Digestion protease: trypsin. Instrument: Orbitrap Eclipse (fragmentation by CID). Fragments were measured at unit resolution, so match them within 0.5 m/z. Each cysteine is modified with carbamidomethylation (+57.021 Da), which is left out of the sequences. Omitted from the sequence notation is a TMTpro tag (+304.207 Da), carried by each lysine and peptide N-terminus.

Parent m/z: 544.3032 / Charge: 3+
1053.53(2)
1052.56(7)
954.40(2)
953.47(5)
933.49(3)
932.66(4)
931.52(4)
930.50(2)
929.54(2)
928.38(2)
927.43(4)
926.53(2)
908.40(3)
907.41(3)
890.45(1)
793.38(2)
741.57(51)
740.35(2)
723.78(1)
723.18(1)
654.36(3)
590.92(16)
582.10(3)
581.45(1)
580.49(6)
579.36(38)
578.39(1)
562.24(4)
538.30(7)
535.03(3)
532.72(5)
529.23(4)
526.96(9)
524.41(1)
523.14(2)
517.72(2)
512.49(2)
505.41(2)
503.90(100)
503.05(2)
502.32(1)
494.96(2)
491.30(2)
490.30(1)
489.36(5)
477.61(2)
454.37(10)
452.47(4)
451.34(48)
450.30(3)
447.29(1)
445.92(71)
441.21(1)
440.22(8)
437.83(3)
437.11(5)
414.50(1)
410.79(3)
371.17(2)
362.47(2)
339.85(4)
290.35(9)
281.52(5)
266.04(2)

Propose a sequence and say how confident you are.
GEYSPS[Formyl]VQK (prob. 90%)

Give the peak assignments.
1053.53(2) b7 M+1
1052.56(7) b7
954.40(2) b6 M+1
953.47(5) b6
933.49(3) unassigned
932.66(4) unassigned
931.52(4) unassigned
930.50(2) unassigned
929.54(2) unassigned
928.38(2) unassigned
927.43(4) unassigned
926.53(2) unassigned
908.40(3) unassigned
907.41(3) unassigned
890.45(1) unassigned
793.38(2) y4
741.57(51) b4
740.35(2) unassigned
723.78(1) unassigned
723.18(1) unassigned
654.36(3) b3
590.92(16) b8++
582.10(3) unassigned
581.45(1) unassigned
580.49(6) y2 M+1
579.36(38) y2
578.39(1) unassigned
562.24(4) unassigned
538.30(7) unassigned
535.03(3) unassigned
532.72(5) unassigned
529.23(4) unassigned
526.96(9) b7++
524.41(1) unassigned
523.14(2) unassigned
517.72(2) unassigned
512.49(2) unassigned
505.41(2) unassigned
503.90(100) unassigned
503.05(2) unassigned
502.32(1) unassigned
494.96(2) unassigned
491.30(2) unassigned
490.30(1) unassigned
489.36(5) y6++
477.61(2) unassigned
454.37(10) unassigned
452.47(4) y1 M+1
451.34(48) y1
450.30(3) unassigned
447.29(1) unassigned
445.92(71) y5++
441.21(1) unassigned
440.22(8) unassigned
437.83(3) unassigned
437.11(5) unassigned
414.50(1) unassigned
410.79(3) b5-H2O++
371.17(2) unassigned
362.47(2) unassigned
339.85(4) y3++
290.35(9) y2++
281.52(5) unassigned
266.04(2) unassigned

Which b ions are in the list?
b3, b4, b6, b7 and b8.

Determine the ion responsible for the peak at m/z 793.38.
m/z 793.38 corresponds to y4, i.e. the last 4 residues (SVQK), charge 1+.